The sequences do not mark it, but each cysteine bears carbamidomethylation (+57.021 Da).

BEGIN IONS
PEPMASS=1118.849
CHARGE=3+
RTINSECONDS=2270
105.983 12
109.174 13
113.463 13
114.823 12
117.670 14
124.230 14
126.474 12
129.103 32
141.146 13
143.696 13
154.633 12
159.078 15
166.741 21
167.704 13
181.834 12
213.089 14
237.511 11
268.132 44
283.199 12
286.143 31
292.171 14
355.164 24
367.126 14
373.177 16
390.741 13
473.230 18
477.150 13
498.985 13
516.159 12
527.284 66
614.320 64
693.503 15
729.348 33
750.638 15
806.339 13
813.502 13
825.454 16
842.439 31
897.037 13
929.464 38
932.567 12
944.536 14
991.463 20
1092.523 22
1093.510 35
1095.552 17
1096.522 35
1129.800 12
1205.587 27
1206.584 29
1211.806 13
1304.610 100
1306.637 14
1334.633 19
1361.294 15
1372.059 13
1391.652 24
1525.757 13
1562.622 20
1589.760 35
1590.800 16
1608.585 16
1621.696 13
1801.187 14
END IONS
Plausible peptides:
1) KALSEEM(+15.99)ADTLEEGSASPTSPDYSLDSPGPEK, 90%
Molecular formula: C140H220N34O59S
Intensity explained: 50%
Organism: Homo sapiens
Fragment annotation: [(1304.610, "y12"), (527.284, "y5"), (614.320, "y6"), (268.132, "SPT-H2O internal"), (929.464, "y9"), (1589.760, "y15"), (729.348, "y7"), (129.103, "y1-H2O"), (842.439, "y8"), (286.143, "SPT internal"), (1206.584, "b11 13C"), (1205.587, "b11"), (1391.652, "y13"), (1092.523, "y10"), (991.463, "b9"), (1334.633, "b12"), (473.230, "TLEE internal"), (373.177, "SPTS internal"), (1306.637, "a12")]

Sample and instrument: Sampled organism(s): Homo sapiens. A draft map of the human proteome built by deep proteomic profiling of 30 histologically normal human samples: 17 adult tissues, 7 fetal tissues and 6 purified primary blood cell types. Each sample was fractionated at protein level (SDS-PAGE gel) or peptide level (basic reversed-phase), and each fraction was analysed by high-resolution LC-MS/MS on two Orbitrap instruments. The sample: clinical group: histologically normal; time: adult; material: natural killer cells; extract: basic reversed-phase peptide fractionation; method: basic reversed-phase fractionation, LTQ Orbitrap Velos; fraction: 09. The data were collected using HCD fragmentation.